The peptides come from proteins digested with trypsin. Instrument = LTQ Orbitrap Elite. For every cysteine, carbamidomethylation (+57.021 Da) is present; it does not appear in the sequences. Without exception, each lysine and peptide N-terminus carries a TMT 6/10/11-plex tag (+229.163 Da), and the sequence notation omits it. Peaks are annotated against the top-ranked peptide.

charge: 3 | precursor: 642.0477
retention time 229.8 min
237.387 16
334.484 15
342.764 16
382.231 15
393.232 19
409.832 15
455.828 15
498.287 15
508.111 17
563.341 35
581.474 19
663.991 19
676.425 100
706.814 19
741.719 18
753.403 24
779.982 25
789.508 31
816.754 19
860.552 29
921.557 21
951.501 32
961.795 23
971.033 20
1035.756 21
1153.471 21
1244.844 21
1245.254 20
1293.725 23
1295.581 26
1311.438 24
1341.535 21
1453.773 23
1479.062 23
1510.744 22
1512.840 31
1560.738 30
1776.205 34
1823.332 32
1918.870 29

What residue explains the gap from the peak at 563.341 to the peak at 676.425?
Between the peaks lies a gap of 113.084, matching leucine or isoleucine (L/I), for which the residue mass is 113.084.

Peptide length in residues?
The peptide has 15 residues.

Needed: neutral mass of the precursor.
1923.121 Da. Working: subtract the proton mass 1.00728 from the m/z, then multiply by 3.

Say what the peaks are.
| m/z | ion |
|---|---|
| 393.232 | b1 |
| 563.341 | b3 |
| 676.425 | b4 |
| 753.403 | y6 |
| 789.508 | b5 |
| 860.552 | b6 |
| 951.501 | y8 |

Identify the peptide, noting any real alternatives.
YLGLLAIPTFLFGNR
Estimated probability: 0.90